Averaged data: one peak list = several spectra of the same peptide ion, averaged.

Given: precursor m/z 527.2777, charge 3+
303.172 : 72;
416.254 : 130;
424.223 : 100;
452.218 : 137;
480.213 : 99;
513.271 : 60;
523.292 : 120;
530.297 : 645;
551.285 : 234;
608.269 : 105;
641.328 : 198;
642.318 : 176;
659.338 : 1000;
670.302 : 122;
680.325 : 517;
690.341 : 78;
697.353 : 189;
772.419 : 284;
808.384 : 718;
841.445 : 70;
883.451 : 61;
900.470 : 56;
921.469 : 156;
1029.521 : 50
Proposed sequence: SINHVEQIENLQR - 0.99
Backbone bonds with an ion: 9 of 12
Interpreted peaks:
- y_2, 303.172
- y_3, 416.254
- a_4, 424.223
- b_4, 452.218
- NHVE internal, 480.213
- y_4-NH3, 513.271
- a_5, 523.292
- y_4, 530.297
- b_5, 551.285
- y_5-H2O, 641.328
- y_5-NH3, 642.318
- y_5, 659.338
- b_6, 680.325
- y_11(2+), 690.341
- y_6, 772.419
- b_7, 808.384
- y_7-NH3, 883.451
- y_7, 900.470
- b_8, 921.469
- y_8, 1029.521

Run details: Sample from Zea mays. Method used for fragmentation: CID.